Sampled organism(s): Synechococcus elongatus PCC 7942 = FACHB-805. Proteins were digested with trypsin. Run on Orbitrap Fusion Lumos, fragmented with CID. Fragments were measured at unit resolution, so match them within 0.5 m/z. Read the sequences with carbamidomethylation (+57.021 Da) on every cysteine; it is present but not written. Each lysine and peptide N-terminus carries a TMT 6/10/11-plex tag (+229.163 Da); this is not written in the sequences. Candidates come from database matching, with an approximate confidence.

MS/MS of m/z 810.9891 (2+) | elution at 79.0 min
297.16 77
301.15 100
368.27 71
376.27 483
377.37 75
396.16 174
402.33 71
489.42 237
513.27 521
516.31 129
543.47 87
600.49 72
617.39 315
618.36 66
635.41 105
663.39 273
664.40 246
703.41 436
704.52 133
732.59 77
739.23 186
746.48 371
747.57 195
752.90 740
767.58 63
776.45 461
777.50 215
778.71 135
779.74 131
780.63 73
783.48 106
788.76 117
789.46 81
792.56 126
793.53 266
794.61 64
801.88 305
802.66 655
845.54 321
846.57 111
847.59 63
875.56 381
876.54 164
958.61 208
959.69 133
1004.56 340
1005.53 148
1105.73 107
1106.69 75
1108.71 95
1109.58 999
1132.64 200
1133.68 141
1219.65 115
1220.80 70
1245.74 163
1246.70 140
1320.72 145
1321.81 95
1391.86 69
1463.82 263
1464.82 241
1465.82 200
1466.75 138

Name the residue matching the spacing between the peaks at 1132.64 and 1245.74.
Gap 113.10: leucine or isoleucine (L/I), residue mass 113.08.

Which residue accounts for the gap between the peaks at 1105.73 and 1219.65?
Here the gap is 113.92, a match for asparagine (N) with its residue mass of 114.04.

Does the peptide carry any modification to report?
No modification to report.

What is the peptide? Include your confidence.
ATNFLVEQIK (99%)

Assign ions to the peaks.
| m/z | ion |
|---|---|
| 376.27 | y1 |
| 489.42 | y2 |
| 617.39 | y3 |
| 746.48 | y4 |
| 845.54 | y5 |
| 958.61 | y6 |
| 1105.73 | y7 |
| 1219.65 | y8 |
| 1320.72 | y9 |
| 301.15 | b1 |
| 402.33 | b2 |
| 516.31 | b3 |
| 663.39 | b4 |
| 776.45 | b5 |
| 875.56 | b6 |
| 1004.56 | b7 |
| 1132.64 | b8 |
| 1245.74 | b9 |
| 600.49 | y3-NH3 |
| 635.41 | a4 |
| 801.88 | parent-H2O++ |
| 377.37 | y1 isotope |
| 618.36 | y3 isotope |
| 747.57 | y4 isotope |
| 777.50 | b5 isotope |
| 846.57 | y5 isotope |
| 876.54 | b6 isotope |
| 959.69 | y6 isotope |
| 1005.53 | b7 isotope |
| 1106.69 | y7 isotope |
| 1133.68 | b8 isotope |
| 1220.80 | y8 isotope |
| 1246.70 | b9 isotope |
| 1321.81 | y9 isotope |

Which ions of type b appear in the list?
b1, b2, b3, b4, b5, b6, b7, b8 and b9.

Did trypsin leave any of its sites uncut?
Missed cleavages: none.

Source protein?
Chaperonin GroEL (groEL, P22879), residues 122 to 131; the same sequence is also encoded elsewhere (other genes: 1).